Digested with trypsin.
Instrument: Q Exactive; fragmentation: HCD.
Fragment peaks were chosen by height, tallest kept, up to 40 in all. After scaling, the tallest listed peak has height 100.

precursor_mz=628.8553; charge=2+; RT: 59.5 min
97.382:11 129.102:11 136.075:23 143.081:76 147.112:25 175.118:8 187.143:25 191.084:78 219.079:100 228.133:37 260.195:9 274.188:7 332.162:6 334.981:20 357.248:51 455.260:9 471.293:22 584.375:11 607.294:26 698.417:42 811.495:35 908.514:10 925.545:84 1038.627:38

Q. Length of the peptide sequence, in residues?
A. It contains 11 residues.

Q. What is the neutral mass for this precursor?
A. Taking the proton mass 1.00728 off the m/z and then multiplying by 2 gives 1255.696 Da.

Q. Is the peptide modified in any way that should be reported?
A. No modifications to list.

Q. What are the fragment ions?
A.
  147.112 y1 +K
  260.195 y2 +L
  357.248 y3 +P
  471.293 y4 +N
  584.375 y5 +L
  698.417 y6 +N
  811.495 y7 +L
  925.545 y8 +N
  1038.627 y9 +I
  219.079 b2 +SM
  332.162 b3 +I
  129.102 y1-H2O
  908.514 y8-NH3
  191.084 a2
  228.133 internal IN
  455.260 internal INLN

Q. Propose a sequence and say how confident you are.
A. SMINLNLNPLK (firm)